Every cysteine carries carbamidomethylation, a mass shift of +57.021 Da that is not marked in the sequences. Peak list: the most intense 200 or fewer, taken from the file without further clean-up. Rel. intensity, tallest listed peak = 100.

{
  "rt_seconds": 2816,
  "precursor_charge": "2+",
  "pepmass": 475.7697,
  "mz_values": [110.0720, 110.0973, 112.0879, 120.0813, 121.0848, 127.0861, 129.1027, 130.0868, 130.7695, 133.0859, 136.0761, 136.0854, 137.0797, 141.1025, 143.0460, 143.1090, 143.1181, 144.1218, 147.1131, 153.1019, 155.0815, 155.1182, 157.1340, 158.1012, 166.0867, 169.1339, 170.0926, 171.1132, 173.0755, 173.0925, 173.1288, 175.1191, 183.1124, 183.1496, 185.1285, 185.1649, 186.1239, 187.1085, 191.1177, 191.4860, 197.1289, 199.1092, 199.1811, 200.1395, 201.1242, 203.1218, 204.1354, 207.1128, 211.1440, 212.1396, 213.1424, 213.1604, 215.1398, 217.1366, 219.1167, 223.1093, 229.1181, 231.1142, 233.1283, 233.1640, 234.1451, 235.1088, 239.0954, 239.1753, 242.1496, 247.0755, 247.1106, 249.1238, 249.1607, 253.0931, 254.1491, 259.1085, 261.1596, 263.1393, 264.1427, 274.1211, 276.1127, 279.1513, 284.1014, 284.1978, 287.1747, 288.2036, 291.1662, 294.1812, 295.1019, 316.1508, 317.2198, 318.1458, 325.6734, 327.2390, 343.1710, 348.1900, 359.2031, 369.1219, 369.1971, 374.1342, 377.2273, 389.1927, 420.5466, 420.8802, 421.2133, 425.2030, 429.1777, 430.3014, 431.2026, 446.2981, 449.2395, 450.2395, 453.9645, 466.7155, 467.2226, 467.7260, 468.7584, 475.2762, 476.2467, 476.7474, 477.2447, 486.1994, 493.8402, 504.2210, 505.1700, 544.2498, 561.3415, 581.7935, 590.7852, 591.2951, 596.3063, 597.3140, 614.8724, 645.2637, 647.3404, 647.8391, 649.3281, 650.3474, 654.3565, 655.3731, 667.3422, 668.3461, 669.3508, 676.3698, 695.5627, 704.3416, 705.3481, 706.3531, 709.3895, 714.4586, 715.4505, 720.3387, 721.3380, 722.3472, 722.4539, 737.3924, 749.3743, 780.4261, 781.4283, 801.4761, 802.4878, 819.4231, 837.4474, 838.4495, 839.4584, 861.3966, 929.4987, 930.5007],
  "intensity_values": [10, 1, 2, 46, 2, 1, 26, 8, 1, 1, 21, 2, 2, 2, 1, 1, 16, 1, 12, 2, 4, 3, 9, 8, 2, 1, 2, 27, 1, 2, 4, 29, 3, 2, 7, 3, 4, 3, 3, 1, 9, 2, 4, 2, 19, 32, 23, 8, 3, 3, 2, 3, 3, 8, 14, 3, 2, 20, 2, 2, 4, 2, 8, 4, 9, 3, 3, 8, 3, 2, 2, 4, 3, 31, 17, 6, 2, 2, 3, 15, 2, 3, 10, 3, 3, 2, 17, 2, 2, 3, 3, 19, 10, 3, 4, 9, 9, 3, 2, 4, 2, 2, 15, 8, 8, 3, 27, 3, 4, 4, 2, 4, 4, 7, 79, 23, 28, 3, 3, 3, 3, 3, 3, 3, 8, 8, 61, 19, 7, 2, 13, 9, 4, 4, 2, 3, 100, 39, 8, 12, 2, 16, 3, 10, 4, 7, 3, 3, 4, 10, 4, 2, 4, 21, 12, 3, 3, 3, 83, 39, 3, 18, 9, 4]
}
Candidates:
1. IGIAFTGSGK 0.99
Formula: C43H71N11O13
Calculated monoisotopic mass: 949.5233 Da
Mass error: +1.6 ppm
Share of listed intensity explained: 46%
Cleavages seen: 9 of 9
Protein match: Probable ATP-dependent RNA helicase DDX41 (DDX41, Q9UJV9)
Protein positions: 222-231
Species: Homo sapiens
Order not shown by the fragments: none
Annotated peaks:
120.0813: imm(F)
121.0848: imm(F) M+1
129.1027: y1-H2O
130.0868: y1-NH3
143.1181: a2
144.1218: a2 M+1
147.1131: y1
153.1019: b2-H2O
157.1340: internal IA-CO
171.1132: b2
185.1285: internal IA
186.1239: y2-H2O
187.1085: y2-NH3
204.1354: y2
231.1142: internal FT-H2O
242.1496: internal GIA
249.1238: internal FT
284.1978: b3
291.1662: y3
348.1900: y4
449.2395: y5
450.2395: y5 M+1
596.3063: y6
597.3140: y6 M+1
649.3281: y7-H2O
667.3422: y7
668.3461: y7 M+1
669.3508: y7 M+2
780.4261: y8
781.4283: y8 M+1
837.4474: y9
838.4495: y9 M+1
839.4584: y9 M+2

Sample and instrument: The sample was taken from Homo sapiens. Frag. method: HCD.